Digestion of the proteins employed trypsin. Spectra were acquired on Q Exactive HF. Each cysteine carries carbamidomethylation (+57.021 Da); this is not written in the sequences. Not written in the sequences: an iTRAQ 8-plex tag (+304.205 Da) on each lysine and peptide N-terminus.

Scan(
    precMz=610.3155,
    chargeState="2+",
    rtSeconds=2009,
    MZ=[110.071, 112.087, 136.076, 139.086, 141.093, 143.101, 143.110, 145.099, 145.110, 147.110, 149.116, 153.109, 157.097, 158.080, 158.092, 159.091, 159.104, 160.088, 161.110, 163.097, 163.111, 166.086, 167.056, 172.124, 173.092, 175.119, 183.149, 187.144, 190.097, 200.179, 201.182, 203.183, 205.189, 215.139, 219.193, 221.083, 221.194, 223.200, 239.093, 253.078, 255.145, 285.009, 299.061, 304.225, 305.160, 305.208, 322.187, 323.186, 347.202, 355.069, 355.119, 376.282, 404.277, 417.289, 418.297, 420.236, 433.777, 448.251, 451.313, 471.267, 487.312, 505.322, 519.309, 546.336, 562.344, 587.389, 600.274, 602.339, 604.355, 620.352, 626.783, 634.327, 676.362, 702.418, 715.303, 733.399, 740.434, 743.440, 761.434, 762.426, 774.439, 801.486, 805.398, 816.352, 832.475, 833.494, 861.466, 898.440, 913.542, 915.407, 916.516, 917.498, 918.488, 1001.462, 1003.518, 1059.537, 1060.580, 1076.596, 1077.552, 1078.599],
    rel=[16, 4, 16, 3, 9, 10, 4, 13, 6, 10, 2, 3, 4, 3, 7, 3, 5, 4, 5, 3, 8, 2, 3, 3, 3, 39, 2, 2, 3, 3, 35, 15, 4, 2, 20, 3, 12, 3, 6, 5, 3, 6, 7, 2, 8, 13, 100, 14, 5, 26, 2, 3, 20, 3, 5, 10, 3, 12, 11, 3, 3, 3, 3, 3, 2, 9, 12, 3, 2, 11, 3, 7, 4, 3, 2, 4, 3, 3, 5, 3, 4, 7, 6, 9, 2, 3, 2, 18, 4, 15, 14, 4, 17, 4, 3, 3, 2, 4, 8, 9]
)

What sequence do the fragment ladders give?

The precursor's neutral mass is 1218.616 Da, given m/z 610.3155 and charge 2+.

The y-ion series, read from the C-terminus, with a start of 19.018 (water plus a proton):
y1 175.119: +156.101 = R
y2 322.187: +147.068 = F
y4 600.274: +278.087 = a mass that would fit D + Y, or M + M(+15.99)
y5 715.303: +115.029 = D
y6 816.352: +101.049 = T
Beyond the last y ion, up to the whole peptide (MH+): 403.27 = V with the terminal +304.21

b series, N-terminal end first, starting from the mass of a proton (1.007):
b1 404.277: +403.270 = V with the terminal +304.21
b2 505.322: +101.045 = T
b3 620.352: +115.030 = D
b5 898.440: +278.088 = a mass that would fit D + Y, or M + M(+15.99)
From the end of the b ladder to the whole peptide (MH+, less water): 303.17 = a mass that would fit F + R

These steps get as far as VTD{278.088}FR, leaving the gaps open.

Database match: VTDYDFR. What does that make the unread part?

The gap of 278.088 is YD, calculated 278.090.
Its calculated mass is 1218.619 Da, and the precursor gives 1218.616.

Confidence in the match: 90%
Peak annotations:
immonium R-NH3: 112.09
immonium Y: 136.08
y1-NH3: 158.09
y1: 175.12
y2-NH3: 305.16
y2: 322.19
a1: 376.28
b1: 404.28
b2-H2O: 487.31
b2: 505.32
y4: 600.27
b3-H2O: 602.34
b3: 620.35
y5: 715.30
y6: 816.35
b5: 898.44